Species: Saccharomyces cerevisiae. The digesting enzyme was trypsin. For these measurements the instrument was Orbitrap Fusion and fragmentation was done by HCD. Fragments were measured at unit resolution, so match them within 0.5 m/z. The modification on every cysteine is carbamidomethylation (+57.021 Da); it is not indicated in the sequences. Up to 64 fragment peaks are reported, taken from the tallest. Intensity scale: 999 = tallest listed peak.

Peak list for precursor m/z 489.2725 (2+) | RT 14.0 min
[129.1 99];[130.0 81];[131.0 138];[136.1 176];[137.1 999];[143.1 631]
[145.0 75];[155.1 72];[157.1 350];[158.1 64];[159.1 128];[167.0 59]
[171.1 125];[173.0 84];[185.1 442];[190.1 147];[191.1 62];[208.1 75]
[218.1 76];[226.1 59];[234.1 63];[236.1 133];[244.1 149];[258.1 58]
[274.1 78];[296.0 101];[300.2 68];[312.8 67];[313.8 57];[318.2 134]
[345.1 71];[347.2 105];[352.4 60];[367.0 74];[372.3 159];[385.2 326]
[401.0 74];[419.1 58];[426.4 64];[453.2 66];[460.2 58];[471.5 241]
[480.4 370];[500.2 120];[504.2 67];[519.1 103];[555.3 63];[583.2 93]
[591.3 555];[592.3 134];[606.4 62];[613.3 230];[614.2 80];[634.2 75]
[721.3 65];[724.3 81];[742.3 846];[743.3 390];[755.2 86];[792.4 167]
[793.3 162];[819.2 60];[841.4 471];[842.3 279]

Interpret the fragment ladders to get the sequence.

Precursor m/z 489.2725 at 2+ works out to 976.530 Da neutral mass.

y series read C-terminus first; origin at water plus a proton (19.018):
y? 185.1: +166.1 = a gap that this step does not resolve
y? 385.2: +200.1 = possibly A + E, or L/I + S, or T + V (order not shown)
y? 500.2: +115.0 = D
y? 613.3: +113.1 = L/I
y? 742.3: +129.0 = E
y? 841.4: +99.1 = V
Gap between the last y ion and the whole peptide (MH+): 136.1 = a gap that this step does not resolve

Combined: <gap 136.1>VELD<gap 200.1><gap 166.1>. These steps give only the mass of each gap. Any L could be I.

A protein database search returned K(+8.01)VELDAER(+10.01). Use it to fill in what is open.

136.1 = K(+8.01) (calculated 136.109)
200.1 = AE (calculated 200.080)
166.1 = R(+10.01) (calculated 166.109)
Calculated mass 976.531 Da; observed 976.530 Da.

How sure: 0.99
Interpreted peaks: y1 +R(+10.01) at 185.1; y3 +AE at 385.2; y4 +D at 500.2; y5 +L at 613.3; y6 +E at 742.3; y7 +V at 841.4; b2 +K(+8.01)V at 236.1; y1-H2O at 167.0; y2-H2O at 296.0; y6-H2O at 724.3; b2-H2O at 218.1; b3-H2O at 347.2; b4-H2O at 460.2; a2 at 208.1; p-H2O²⁺ at 480.4; y5 13C at 614.2; y6 13C at 743.3; y7 13C at 842.3